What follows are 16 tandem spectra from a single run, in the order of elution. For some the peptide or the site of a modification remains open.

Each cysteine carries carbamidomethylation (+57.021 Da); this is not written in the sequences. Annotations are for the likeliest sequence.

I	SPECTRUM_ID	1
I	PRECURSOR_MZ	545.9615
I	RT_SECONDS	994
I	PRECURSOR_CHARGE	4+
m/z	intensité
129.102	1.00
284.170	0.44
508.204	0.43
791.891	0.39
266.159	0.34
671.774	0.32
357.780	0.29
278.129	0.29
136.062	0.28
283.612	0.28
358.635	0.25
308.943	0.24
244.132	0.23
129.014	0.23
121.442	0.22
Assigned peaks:
284.170: y2
244.132: b2
129.102: y1-H2O
266.159: y2-H2O
671.774: y11-H3PO4++
283.612: b5-NH3++
Assignment: KDDSHSAEDS[Phospho]EDEKEDHK, probability 40%; else KDDSHS[Phospho]AEDSEDEKEDHK, probability 10%; else KDDS[Phospho]HSAEDSEDEKEDHK, probability 10%

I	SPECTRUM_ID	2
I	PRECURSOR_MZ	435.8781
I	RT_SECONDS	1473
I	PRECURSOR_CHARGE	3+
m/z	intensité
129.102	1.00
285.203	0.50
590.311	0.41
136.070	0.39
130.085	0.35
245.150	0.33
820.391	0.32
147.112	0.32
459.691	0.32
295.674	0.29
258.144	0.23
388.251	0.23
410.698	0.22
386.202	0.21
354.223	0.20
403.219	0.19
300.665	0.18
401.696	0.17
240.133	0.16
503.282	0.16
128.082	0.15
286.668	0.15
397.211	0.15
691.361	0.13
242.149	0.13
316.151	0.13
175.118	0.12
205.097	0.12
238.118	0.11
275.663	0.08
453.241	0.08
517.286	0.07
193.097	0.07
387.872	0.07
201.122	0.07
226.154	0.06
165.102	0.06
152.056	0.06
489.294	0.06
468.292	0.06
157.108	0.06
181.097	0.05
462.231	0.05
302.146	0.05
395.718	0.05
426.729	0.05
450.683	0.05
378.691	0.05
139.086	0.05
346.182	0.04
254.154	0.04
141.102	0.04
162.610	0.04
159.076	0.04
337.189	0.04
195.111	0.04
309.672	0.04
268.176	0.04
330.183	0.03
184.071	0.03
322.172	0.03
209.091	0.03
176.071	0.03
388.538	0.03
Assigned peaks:
147.112: y1
388.251: y3
503.282: y4
590.311: y5
691.361: y6
346.182: y6++
285.203: b2
459.691: b7++
129.102: y1-H2O
130.085: y1-NH3
258.144: y2-NH3
462.231: y8-H3PO4++
268.176: b2-NH3
354.223: b3-H3PO4
517.286: b4-H3PO4
309.672: b5-H3PO4++
820.391: b7-H3PO4
410.698: b7-H3PO4++
450.683: b7-H2O++
403.219: parent-H3PO4+++
242.149: internal LQ
316.151: internal SDL
Assignment: RKS[Phospho]YTSDLQK, probability 99%
Protein match: LIM domain only protein 7 (LMO7, Q8WWI1)

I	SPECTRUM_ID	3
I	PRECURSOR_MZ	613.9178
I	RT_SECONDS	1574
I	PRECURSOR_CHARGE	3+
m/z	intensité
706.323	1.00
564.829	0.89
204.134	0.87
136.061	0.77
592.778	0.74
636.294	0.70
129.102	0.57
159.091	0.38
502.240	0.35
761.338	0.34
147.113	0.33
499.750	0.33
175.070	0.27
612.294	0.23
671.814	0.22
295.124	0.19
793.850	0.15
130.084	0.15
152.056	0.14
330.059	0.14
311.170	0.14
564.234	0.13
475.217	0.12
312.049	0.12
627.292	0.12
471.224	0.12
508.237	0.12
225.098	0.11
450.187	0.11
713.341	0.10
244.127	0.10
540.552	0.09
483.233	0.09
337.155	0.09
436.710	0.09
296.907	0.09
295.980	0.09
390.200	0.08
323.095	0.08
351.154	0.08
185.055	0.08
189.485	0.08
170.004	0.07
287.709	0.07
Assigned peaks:
147.113: y1
204.134: y2
390.200: y4
713.341: y7
499.750: y9++
592.778: y11++
636.294: y12++
671.814: y13++
129.102: y1-H2O
130.084: y1-NH3
627.292: y12-H2O++
706.323: y14-H3PO4++
185.055: b2-H2O
175.070: a2
Assignment: DSQS[Phospho]ASGEERPPEADGK, probability 85%; else DS[Phospho]QSASGEERPPEADGK, probability 10%
Protein match: Protein PRRC2A (PRRC2A, P48634)

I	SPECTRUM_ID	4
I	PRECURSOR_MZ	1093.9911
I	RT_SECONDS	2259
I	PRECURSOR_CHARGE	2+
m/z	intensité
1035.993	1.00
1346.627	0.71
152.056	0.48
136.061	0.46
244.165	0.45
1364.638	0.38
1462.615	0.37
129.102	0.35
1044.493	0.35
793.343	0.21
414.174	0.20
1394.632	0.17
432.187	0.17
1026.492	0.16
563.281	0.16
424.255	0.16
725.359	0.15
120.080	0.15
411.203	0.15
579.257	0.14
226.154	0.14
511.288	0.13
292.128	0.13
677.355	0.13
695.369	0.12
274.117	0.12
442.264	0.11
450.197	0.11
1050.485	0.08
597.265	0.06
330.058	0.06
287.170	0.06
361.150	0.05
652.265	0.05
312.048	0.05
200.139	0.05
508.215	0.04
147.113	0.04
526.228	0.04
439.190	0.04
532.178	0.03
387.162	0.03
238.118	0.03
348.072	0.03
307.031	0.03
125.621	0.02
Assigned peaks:
147.113: y1
244.165: y2
442.264: y4
793.343: y7
1462.615: y14
292.128: b3
526.228: b5
597.265: b6
725.359: b7
1394.632: b14
129.102: y1-H2O
226.154: y2-H2O
424.255: y4-H2O
511.288: y5-H3PO4
695.369: y7-H3PO4
1364.638: y14-H3PO4
274.117: b3-H2O
508.215: b5-H2O
579.257: b6-H2O
287.170: internal SAK
120.080: imm F
Assignment: FSGFSAKPNNSGEAPSS[Phospho]PTPK, probability 75%; else FSGFSAKPNNSGEAPSSPT[Phospho]PK, probability 10%; else FSGFSAKPNNSGEAPS[Phospho]SPTPK, probability 10%
Protein match: DNA ligase 3 (LIG3, P49916)

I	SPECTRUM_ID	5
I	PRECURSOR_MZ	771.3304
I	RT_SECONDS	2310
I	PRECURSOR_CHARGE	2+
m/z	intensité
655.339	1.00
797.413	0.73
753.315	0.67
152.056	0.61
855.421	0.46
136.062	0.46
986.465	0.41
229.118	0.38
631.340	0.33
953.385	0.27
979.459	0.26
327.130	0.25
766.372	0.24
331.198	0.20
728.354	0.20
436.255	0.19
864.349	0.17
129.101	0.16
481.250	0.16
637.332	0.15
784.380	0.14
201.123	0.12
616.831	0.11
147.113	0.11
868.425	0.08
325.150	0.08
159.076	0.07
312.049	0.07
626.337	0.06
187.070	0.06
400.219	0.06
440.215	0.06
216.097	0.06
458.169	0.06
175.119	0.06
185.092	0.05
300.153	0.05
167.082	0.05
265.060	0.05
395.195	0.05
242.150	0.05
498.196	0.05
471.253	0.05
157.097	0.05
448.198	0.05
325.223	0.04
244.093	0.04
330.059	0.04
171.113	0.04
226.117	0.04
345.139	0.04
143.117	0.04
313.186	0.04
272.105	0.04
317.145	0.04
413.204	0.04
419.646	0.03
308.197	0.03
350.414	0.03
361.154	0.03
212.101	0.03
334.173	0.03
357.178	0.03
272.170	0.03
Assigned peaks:
147.113: y1
331.198: y3
498.196: y4
753.315: y7
953.385: y9
229.118: b2
300.153: b3
357.178: b4
129.101: y1-H2O
313.186: y3-H2O
400.219: y4-H3PO4
471.253: y5-H3PO4
655.339: y7-H3PO4
784.380: y8-H3PO4
864.349: y8-H2O
855.421: y9-H3PO4
986.465: y10-H3PO4
440.215: b5-H2O
201.123: a2
157.097: internal PS-CO
159.076: internal GT
167.082: internal PS-H2O
185.092: internal PS
187.070: internal DA
244.093: internal DAG
265.060: internal S[Phospho]P
345.139: internal DAGT
361.154: internal AGTM
Assignment: IDAGTMAEPSAS[Phospho]PSK, probability 98%
Protein match: Uncharacterized protein C9orf40 (C9orf40, Q8IXQ3)

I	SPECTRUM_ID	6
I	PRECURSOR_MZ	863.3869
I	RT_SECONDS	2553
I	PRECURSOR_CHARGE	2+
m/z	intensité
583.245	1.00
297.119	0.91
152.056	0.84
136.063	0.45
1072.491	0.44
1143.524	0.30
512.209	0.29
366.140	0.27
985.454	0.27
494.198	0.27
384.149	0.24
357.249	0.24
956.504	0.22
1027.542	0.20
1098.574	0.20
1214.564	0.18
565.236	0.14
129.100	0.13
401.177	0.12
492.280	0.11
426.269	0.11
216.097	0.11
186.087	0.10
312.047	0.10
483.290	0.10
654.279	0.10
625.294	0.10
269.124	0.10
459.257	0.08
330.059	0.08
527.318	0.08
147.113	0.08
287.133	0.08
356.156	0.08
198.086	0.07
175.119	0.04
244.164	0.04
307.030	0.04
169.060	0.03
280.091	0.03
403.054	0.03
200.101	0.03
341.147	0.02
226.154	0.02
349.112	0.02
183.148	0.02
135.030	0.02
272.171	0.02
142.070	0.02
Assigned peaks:
147.113: y1
357.249: y3
625.294: y5
985.454: y9
1072.491: y10
1143.524: y11
1214.564: y12
169.060: b2
297.119: b3
384.149: b4
512.209: b5
583.245: b6
654.279: b7
129.100: y1-H2O
426.269: y4-H3PO4
527.318: y5-H3PO4
280.091: b3-NH3
366.140: b4-H2O
494.198: b5-H2O
565.236: b6-H2O
269.124: a3
356.156: a4
186.087: internal GQ
198.086: internal QS-H2O
200.101: internal QA
216.097: internal QS
287.133: internal SQA
401.177: internal GQSQ
Assignment: [Gln->pyro-Glu]-QGQSQAASSSSVTS[Phospho]PIK, probability 95%
Protein match: Cyclin-T2 (CCNT2, O60583)

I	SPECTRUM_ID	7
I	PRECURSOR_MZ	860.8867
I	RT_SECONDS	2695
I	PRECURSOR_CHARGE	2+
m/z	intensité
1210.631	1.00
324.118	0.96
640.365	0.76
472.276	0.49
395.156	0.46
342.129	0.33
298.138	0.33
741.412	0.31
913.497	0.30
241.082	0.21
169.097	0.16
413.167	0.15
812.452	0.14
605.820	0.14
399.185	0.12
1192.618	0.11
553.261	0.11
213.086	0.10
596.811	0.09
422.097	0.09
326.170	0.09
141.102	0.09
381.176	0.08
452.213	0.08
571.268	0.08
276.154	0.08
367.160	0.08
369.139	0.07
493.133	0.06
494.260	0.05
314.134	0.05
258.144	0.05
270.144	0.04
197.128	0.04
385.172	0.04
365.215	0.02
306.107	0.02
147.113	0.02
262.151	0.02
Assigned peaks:
147.113: y1
276.154: y2
472.276: y4
640.365: y6
741.412: y7
812.452: y8
913.497: y9
1210.631: y12
605.820: y12++
258.144: y2-H2O
1192.618: y12-H2O
596.811: y12-H2O++
241.082: b2-H3PO4
342.129: b3-H3PO4
422.097: b3-H2O
413.167: b4-H3PO4
493.133: b4-H2O
141.102: internal AP-CO
169.097: internal AP
197.128: internal PV
270.144: internal TAP
298.138: internal PAE
326.170: internal PVE
365.215: internal PAPV
399.185: internal ETAP
494.260: internal PAPVE
571.268: internal PAETAT
Assignment: [Acetyl]-S[Phospho]ETAPAETATPAPVEK, probability 95%
Protein match: Histone H1.5 (H1-5, P16401)

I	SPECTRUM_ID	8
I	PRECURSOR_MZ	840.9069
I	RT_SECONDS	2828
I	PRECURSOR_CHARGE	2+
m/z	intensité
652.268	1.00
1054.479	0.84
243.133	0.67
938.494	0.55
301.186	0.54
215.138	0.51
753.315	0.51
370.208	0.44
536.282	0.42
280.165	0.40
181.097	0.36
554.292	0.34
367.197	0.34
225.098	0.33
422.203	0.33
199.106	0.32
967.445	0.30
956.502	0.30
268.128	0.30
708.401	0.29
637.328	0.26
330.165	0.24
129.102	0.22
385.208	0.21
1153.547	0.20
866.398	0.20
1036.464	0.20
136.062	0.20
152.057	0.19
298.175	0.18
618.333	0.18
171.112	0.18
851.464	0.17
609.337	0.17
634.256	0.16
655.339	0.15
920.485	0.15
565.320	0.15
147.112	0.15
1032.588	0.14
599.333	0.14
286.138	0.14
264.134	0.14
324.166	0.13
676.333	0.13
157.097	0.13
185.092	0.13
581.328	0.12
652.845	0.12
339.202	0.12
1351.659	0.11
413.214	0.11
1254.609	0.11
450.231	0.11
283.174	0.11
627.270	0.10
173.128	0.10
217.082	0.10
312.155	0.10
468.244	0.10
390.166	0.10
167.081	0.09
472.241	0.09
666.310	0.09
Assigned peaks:
147.112: y1
301.186: y3
652.268: y6
753.315: y7
866.398: y8
967.445: y9
1054.479: y10
1153.547: y11
1351.659: y13
676.333: y13++
243.133: b2
330.165: b3
129.102: y1-H2O
283.174: y3-H2O
370.208: y4-H3PO4
554.292: y6-H3PO4
634.256: y6-H2O
655.339: y7-H3PO4
956.502: y10-H3PO4
1036.464: y10-H2O
312.155: b3-H2O
215.138: a2
157.097: internal SP-CO
167.081: internal SP-H2O
171.112: internal PT-CO
181.097: internal PT-H2O
185.092: internal SP
199.106: internal PT
217.082: internal ES
268.128: internal SPT-H2O
280.165: internal PTV-H2O
286.138: internal SPT
298.175: internal PTV
385.208: internal SPTV
Assignment: LESPTVSTLTPSS[Phospho]PGK, probability 98%
Protein match: Pyrroline-5-carboxylate reductase 2 (PYCR2, Q96C36)

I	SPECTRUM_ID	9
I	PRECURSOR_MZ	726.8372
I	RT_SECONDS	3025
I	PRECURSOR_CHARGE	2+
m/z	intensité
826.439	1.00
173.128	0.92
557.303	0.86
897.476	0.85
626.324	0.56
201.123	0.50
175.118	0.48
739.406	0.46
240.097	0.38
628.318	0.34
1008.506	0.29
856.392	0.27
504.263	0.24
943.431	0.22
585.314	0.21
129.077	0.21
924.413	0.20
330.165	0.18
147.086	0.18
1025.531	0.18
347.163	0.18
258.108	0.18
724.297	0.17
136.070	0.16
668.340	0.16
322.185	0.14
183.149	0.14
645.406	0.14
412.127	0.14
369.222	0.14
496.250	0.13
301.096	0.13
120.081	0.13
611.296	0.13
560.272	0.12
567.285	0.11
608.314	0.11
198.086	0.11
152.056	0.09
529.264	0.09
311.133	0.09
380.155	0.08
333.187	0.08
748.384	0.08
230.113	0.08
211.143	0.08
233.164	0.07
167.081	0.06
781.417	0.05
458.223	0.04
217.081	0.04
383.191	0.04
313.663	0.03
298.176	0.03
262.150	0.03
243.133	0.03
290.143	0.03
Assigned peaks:
175.118: y1
290.143: y2
347.163: y3
557.303: y5
724.297: y6
924.413: y8
201.123: b2
330.165: b3
458.223: b4
529.264: b5
626.324: y6-H3PO4
313.663: y6-H3PO4++
739.406: y7-H3PO4
826.439: y8-H3PO4
897.476: y9-H3PO4
1025.531: y10-H3PO4
173.128: a2
183.149: internal PL-CO
211.143: internal PL
230.113: internal EQ-CO
240.097: internal EQ-H2O
243.133: internal LE
258.108: internal EQ
383.191: internal PLGD
Assignment: SLEQASLS[Phospho]PLGDR, probability 99%

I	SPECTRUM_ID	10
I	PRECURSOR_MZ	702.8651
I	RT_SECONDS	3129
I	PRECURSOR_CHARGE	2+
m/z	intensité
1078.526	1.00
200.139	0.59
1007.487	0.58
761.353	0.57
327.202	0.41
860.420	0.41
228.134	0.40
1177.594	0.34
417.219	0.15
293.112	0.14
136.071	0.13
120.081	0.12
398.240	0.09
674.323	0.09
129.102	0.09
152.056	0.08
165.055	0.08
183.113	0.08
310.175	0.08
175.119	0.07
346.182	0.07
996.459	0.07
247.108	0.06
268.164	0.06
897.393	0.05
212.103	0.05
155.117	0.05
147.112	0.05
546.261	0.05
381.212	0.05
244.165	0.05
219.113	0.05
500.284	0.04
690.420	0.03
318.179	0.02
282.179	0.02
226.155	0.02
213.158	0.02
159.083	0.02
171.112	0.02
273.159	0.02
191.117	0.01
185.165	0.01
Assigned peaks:
175.119: y1
346.182: y3
417.219: y4
546.261: y5
674.323: y6
761.353: y7
860.420: y8
1007.487: y9
1078.526: y10
1177.594: y11
228.134: b2
327.202: b3
398.240: b4
310.175: b3-NH3
381.212: b4-NH3
200.139: a2
171.112: internal VA
185.165: internal LV-CO
191.117: internal AF-CO
213.158: internal LV
219.113: internal AF
318.179: internal VAF
120.081: imm F
Assignment: NLVAFVSQEAGNR, probability 99%
Protein match: Proteasome assembly chaperone 3 (PSMG3, Q9BT73)

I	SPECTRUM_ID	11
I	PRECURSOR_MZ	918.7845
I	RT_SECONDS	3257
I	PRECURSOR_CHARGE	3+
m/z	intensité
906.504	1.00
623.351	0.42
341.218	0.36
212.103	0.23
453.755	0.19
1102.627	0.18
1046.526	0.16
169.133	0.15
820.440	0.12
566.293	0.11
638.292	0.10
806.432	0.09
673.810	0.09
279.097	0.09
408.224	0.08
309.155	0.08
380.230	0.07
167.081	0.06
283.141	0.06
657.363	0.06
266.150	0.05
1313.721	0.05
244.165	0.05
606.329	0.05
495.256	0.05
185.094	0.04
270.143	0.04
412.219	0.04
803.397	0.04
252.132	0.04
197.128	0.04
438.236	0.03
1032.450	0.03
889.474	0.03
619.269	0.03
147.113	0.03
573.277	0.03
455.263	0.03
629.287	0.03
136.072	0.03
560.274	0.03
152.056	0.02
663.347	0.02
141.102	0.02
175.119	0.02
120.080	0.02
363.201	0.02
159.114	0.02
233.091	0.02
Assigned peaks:
147.113: y1
244.165: y2
341.218: y3
455.263: y4
623.351: y6
906.504: y9
453.755: y9++
1102.627: y11
1313.721: y13
657.363: y13++
279.097: b2
560.274: b5
803.397: b8
438.236: y4-NH3
606.329: y6-NH3
889.474: y9-NH3
167.081: internal PS-H2O
169.133: internal PV-CO
185.094: internal PS
197.128: internal PV
212.103: internal PN
252.132: internal PAT-H2O
270.143: internal PAT
283.141: internal PAN
309.155: internal PNP
408.224: internal PNPV
412.219: internal PATAA
566.293: internal PSVPAN
Assignment: YDIPATAATATS[Phospho]PTPNPVPSVPANPPK, probability 65%; else YDIPATAATAT[Phospho]SPTPNPVPSVPANPPK, probability 10%; else YDIPATAATATSPT[Phospho]PNPVPSVPANPPK, probability 5%; else YDIPATAAT[Phospho]ATSPTPNPVPSVPANPPK, probability 5%
Protein match: Host cell factor 1 (HCFC1, P51610)

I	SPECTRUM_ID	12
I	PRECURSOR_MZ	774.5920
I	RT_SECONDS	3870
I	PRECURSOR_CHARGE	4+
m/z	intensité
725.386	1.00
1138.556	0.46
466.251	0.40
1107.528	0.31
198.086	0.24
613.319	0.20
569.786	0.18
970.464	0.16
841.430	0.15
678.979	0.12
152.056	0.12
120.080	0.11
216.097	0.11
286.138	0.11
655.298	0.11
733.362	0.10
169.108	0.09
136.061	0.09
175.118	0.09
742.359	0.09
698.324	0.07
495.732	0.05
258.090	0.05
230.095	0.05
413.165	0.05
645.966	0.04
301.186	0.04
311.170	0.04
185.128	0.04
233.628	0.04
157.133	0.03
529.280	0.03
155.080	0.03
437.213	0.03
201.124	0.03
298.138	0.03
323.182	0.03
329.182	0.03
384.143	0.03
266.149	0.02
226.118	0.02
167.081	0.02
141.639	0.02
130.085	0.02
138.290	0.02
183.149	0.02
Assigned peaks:
175.118: y1
466.251: y4
233.628: y4++
613.319: y5
841.430: y7
970.464: y8
1138.556: y10
569.786: y10++
698.324: y12++
216.097: b3
329.182: b4
198.086: b3-H2O
311.170: b4-H2O
301.186: a4
155.080: internal PG
157.133: internal AL-CO
185.128: internal AL
230.095: internal PC-CO
258.090: internal PC
286.138: internal LGD
298.138: internal PAE
413.165: internal PAED
120.080: imm F
Assignment: GSALGDLAPS[Phospho]RPPSFS[Phospho]PCPAEDLFPGHR, probability 40%; else GSALGDLAPSRPPS[Phospho]FS[Phospho]PCPAEDLFPGHR, probability 35%; else GSALGDLAPS[Phospho]RPPS[Phospho]FSPCPAEDLFPGHR, probability 10%
Protein match: Leucine-rich repeat and calponin homology domain-containing protein 4 (LRCH4, O75427)

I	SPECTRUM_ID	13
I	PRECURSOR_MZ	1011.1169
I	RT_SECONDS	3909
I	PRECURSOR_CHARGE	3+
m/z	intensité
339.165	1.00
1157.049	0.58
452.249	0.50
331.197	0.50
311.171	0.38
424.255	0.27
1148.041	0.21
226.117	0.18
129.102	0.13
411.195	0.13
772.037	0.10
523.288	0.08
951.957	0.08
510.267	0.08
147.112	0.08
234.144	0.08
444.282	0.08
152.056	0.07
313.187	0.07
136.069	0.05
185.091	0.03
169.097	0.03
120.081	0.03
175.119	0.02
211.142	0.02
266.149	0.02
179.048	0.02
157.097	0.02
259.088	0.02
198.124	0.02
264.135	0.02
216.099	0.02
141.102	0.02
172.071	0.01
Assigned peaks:
147.112: y1
234.144: y2
331.197: y3
444.282: y4
339.165: b3
452.249: b4
523.288: b5
129.102: y1-H2O
313.187: y3-H2O
157.097: y3-H2O++
311.171: a3
424.255: a4
141.102: internal AP-CO
169.097: internal AP
185.091: internal PS
198.124: internal PQ-CO
211.142: internal LP
216.099: internal TN
226.117: internal PQ
411.195: internal APQN
510.267: internal PQNAV
120.081: imm F
Assignment: [Gln->pyro-Glu]-QNLLAPQNAVS[Phospho]S[Phospho]EETNDFKQETLPSK, probability 25%; else [Gln->pyro-Glu]-QNLLAPQNAVS[Phospho]SEET[Phospho]NDFKQETLPSK, probability 15%; else [Gln->pyro-Glu]-QNLLAPQNAVSS[Phospho]EET[Phospho]NDFKQETLPSK, probability 15%; else [Gln->pyro-Glu]-QNLLAPQNAVS[Phospho]SEETNDFKQET[Phospho]LPSK, probability 15%

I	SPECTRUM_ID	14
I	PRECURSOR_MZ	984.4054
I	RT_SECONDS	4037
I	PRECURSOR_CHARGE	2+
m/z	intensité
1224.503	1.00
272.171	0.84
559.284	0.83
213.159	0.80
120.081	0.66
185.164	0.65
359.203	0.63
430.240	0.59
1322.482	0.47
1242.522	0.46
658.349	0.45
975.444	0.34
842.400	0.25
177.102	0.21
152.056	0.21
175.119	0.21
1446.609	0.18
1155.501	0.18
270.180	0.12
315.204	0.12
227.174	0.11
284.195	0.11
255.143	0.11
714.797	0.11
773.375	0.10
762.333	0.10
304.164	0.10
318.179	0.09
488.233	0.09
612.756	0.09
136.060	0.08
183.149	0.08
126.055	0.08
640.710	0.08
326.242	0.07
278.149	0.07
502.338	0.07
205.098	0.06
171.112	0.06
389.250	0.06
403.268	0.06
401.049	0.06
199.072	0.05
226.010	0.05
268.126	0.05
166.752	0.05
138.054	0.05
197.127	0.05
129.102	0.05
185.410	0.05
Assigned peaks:
175.119: y1
272.171: y2
359.203: y3
430.240: y4
559.284: y5
658.349: y6
773.375: y7
213.159: b2
326.242: b3
255.143: y2-NH3
842.400: y8-H3PO4
185.164: a2
171.112: internal LG
177.102: internal GF-CO
205.098: internal GF
227.174: internal LL
284.195: internal LLG
318.179: internal LGF
120.081: imm F
Assignment: VLLGFS[Phospho]SDES[Phospho]DVEASPR, probability 60%; else VLLGFSS[Phospho]DES[Phospho]DVEASPR, probability 35%
Protein match: Inner nuclear membrane protein Man1 (LEMD3, Q9Y2U8)

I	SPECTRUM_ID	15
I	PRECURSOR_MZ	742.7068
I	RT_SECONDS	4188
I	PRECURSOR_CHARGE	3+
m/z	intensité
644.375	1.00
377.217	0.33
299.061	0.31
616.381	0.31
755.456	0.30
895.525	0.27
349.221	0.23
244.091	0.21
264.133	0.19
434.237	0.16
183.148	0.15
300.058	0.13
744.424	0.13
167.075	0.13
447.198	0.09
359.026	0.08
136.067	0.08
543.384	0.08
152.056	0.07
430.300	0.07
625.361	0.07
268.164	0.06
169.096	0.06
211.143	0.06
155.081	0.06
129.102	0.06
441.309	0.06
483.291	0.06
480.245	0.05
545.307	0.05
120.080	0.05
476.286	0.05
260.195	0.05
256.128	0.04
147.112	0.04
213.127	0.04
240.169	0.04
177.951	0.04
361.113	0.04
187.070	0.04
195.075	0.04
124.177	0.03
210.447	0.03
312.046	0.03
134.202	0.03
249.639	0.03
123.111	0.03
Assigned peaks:
147.112: y1
260.195: y2
430.300: y4
543.384: y5
755.456: y7
187.070: b2
244.091: b3
129.102: y1-H2O
895.525: y9-H3PO4
744.424: y15-H3PO4++
256.128: internal APS
480.245: internal PPDGL
Assignment: ADGAPSAAPPDGLLAS[Phospho]PDLGLLK, probability 90%
Protein match: Transcription factor JunD (JUND, P17535)

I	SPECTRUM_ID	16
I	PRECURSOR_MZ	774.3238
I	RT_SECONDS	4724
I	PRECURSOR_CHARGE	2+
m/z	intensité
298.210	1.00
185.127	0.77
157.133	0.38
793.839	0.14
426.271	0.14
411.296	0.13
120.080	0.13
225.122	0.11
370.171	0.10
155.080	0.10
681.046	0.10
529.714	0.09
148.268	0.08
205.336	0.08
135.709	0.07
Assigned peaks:
185.127: b2
298.210: b3
411.296: b4
157.133: a2
155.080: internal GP
370.171: internal QGPS
Assignment: ALLLQGPSQSS[Phospho]S[Phospho]EA, probability 10%; else ALLLQGPSQS[Phospho]SS[Phospho]EA, probability 10%; else ALLLQGPS[Phospho]QSSS[Phospho]EA, probability 10%; else ALLLQGPSQS[Phospho]S[Phospho]SEA, probability 10%

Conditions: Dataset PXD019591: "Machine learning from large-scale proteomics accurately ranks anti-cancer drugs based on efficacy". Organism: Homo sapiens. The sample: material: cancer cell line. Enzyme used for proteolysis: trypsin. Mass spectrometer used: Q Exactive Plus.